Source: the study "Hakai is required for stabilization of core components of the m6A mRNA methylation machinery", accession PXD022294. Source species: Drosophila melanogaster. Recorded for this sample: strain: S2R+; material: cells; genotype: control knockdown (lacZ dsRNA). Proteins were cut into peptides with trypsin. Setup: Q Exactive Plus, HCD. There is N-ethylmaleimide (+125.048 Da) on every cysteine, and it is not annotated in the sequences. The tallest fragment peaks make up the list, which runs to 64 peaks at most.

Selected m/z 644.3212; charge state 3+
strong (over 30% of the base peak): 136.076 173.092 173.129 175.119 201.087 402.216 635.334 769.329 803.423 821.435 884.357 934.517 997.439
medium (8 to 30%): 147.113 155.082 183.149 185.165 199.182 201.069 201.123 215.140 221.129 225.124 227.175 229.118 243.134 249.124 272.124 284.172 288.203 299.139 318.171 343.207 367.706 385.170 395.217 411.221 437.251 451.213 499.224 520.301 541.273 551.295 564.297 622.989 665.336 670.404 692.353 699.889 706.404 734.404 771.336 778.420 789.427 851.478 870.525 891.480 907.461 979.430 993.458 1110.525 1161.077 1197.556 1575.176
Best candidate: RFM[Oxidation]LAVSLLDCGEAHK
Assignment confidence: confident, 99%
Lower-ranked matches: nothing close
Error: -1.2 ppm
Backbone bonds with an ion: 11 of 15
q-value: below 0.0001
From protein: Nuclear pore complex protein Nup160 homolog (Nup160, Q9VKJ3)
Protein's organism: Drosophila melanogaster
Neutral mass: 1929.942 Da
Order taken from the database: R1-M3, G12-A14
Identified fragments: y7 (884.357); y8 (997.439); b7 (821.435); b8 (934.517); internal-EA (201.087); internal-EA-CO (173.092); b7-H2O (803.423); internal-SL-CO (173.129); b5 (635.334); y6 (769.329); b7-H2O++ (402.216); b5++ (318.171); internal-SL (201.123); b6 (734.404); b4 (564.297); b7++ (411.221); y10 (1197.556); y5 (541.273); y1 (147.113); y2 (284.172); b3 (451.213); y9 (1110.525); y8++ (499.224); internal-LL (227.175); y8-H2O (979.430); b6-CH4SO (670.404); y6++ (385.170); a6 (706.404); prec-CH4SO+++ (622.989); b6++ (367.706); b8-CH4SO (870.525); internal-LL-CO (199.182); internal-LD (229.118)